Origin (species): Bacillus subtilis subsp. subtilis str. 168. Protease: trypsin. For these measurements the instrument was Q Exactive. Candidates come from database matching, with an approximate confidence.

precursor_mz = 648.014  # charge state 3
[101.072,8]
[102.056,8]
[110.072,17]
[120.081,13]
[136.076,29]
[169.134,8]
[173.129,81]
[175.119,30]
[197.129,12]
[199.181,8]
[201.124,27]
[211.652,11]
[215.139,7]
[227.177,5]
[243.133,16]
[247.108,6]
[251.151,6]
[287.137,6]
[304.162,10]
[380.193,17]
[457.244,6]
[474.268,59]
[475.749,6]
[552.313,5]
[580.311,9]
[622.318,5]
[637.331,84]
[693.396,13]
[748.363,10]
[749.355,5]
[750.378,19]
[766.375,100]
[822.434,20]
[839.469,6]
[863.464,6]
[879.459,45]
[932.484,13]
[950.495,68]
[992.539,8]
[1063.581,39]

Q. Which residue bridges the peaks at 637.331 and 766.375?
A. Subtraction gives 129.044, which matches the residue mass of glutamate (E) (129.043).

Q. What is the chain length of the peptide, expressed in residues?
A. It has 16 residues.

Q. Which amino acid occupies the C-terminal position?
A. Arginine, symbol R.

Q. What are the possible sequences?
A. SIIEHLEQLLEYGLER, 0.99

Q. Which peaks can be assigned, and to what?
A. y1 +R at 175.119, y2 +E at 304.162, y4 +GL at 474.268, y5 +Y at 637.331, y6 +E at 766.375, y7 +L at 879.459, y8 +L at 992.539, b2 +SI at 201.124, b5 +IEH at 580.311, b6 +L at 693.396, b7 +E at 822.434, b8 +Q at 950.495, b8(2+) at 475.749, b9 +L at 1063.581, y2-NH3 at 287.137, y4-NH3 at 457.244, y6-H2O at 748.363, y6-NH3 at 749.355, b8-H2O at 932.484, a2 at 173.129, a5 at 552.313, internal II-CO at 199.181, internal IE-CO at 215.139, internal II at 227.177, internal IE at 243.133, internal HL at 251.151, internal IEH at 380.193, immonium Q at 101.072, immonium E at 102.056, immonium H at 110.072, immonium Y at 136.076

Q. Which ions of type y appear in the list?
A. y1, y2, y4, y5, y6, y7 and y8.

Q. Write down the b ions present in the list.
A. b2, b5, b6, b7, b8 and b9.

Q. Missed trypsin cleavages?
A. None were missed.

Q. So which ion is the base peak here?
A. m/z 766.375 is y6: the last 6 residues (EYGLER), charge 1+.